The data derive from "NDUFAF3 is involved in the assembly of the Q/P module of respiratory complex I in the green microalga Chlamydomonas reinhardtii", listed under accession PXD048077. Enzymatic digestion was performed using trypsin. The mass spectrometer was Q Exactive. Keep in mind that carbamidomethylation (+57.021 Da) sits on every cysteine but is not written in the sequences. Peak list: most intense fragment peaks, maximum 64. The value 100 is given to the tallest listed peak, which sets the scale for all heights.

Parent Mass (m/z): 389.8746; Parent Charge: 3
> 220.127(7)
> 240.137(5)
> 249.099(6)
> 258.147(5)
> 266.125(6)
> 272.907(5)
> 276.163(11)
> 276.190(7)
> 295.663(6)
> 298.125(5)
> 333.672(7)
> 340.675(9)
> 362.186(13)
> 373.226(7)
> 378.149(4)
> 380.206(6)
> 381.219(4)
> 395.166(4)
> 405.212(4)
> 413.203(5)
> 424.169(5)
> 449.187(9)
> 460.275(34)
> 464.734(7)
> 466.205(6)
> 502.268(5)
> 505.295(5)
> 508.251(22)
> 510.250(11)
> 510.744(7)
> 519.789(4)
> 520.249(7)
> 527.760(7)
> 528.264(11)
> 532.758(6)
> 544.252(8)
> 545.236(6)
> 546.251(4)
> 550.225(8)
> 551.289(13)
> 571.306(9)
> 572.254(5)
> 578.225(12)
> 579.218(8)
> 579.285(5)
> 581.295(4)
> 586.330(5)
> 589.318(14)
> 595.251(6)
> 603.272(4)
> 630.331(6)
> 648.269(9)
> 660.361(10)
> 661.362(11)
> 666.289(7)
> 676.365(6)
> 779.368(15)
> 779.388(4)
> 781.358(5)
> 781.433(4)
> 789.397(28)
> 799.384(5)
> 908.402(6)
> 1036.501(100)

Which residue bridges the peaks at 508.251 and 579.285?
The separation is 71.034, consistent with alanine (A) at residue mass 71.037.

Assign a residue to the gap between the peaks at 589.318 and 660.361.
For a gap of 71.043, the match is alanine (A), with residue mass 71.037.

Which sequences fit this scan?
LQHEAEALEK
Match confidence: 0.99
Could also be: none

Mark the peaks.
m/z 460.275: y4
m/z 589.318: y5
m/z 660.361: y6
m/z 789.397: y7
m/z 527.760: y9²⁺
m/z 508.251: b4
m/z 579.285: b5
m/z 779.368: b7
m/z 258.147: y2-H2O
m/z 571.306: y5-H2O
m/z 1036.501: y9-H2O
m/z 551.289: a5
m/z 266.125: internal QH
m/z 395.166: internal QHE
m/z 466.205: internal QHEA